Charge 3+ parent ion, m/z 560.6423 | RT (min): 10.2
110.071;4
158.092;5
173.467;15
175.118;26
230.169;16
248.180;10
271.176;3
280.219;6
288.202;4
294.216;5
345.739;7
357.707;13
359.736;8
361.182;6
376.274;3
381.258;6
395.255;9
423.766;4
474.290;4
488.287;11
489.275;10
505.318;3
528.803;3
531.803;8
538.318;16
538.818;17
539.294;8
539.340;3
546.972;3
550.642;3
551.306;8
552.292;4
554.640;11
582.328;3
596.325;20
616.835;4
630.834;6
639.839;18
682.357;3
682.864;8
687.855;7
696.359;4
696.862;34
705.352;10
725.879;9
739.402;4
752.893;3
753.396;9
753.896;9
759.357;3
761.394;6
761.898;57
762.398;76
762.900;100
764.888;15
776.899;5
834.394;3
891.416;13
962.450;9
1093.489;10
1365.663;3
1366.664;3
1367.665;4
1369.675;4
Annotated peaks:
376.274	y1
423.766	y5²⁺
488.287	y6²⁺
531.803	y7²⁺
596.325	y8²⁺
489.275	b3
705.352	b5
834.394	b6
554.640	precursor-H2O³⁺
230.169	whole tag
Call: (tmt)-MAGESESNLRK(tmt) (confidence 90%)
Theoretical neutral mass: 1678.9078 Da | Error: -1.6 ppm | Explained intensity: 13% | Backbone bonds with an ion: 5 of 10 | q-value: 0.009 | Protein: Putative cell division control protein (CTHT_0027280, G0S6Y2) | Protein's organism: Chaetomium thermophilum | Residues whose order the peaks leave open: M1-G3, S7-R10

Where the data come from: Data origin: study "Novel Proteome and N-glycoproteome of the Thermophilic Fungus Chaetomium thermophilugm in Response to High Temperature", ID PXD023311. The material is from Thermochaetoides thermophila. Sample details: strain: CGMCC 3.17990; material: mycelium; medium: CCM medium; time: 3 days growth; temperature: 30, 50 and 55 °C mixed in one TMT set; fraction: 1. Protease for the digest: trypsin. Run on Q Exactive Plus, fragmented with HCD.